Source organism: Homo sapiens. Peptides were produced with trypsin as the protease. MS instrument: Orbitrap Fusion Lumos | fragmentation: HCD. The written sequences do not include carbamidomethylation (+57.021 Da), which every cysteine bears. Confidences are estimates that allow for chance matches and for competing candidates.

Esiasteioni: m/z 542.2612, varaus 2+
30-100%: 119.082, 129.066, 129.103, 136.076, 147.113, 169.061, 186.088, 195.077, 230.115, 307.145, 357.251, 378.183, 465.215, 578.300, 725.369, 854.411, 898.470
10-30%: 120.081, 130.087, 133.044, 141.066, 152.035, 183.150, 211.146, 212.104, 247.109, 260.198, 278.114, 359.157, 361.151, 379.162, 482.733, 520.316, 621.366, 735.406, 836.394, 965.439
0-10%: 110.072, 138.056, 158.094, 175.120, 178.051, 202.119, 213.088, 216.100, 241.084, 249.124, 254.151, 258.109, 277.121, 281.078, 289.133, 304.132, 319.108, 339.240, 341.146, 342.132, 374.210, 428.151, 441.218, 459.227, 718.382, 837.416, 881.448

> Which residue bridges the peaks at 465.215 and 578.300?
The gap comes to 113.085. The residue that fits is leucine or isoleucine (L/I), residue mass 113.084.

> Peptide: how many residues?
The peptide is 9 residues long.

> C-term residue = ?
K = lysine.

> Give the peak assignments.
y1: 147.11
y2: 307.15
y3: 378.18
y4: 465.22
y5: 578.30
y6: 725.37
y7: 854.41
b2: 230.12
b3: 359.16
y1-H2O: 129.10
y1-NH3: 130.09
y2-H2O: 289.13
y7-H2O: 836.39
y8-NH3: 965.44
y8-H2O²⁺: 482.73
b2-H2O: 212.10
b2-NH3: 213.09
b3-H2O: 341.15
b3-NH3: 342.13
a2: 202.12
EF-CO internal: 249.12
QE internal: 258.11
EF internal: 277.12
SAC internal: 319.11
imm F: 120.08
imm C(cam): 133.04

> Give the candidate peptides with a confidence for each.
TQEFLSACK, probability 0.99
Looks chimeric with: GQYNTYPIK, 2+, precursor 542.28. Ions: b2 186.09, y2 260.20, y3 357.25, y4 520.32, y5 621.37, y6 735.41, y7 898.47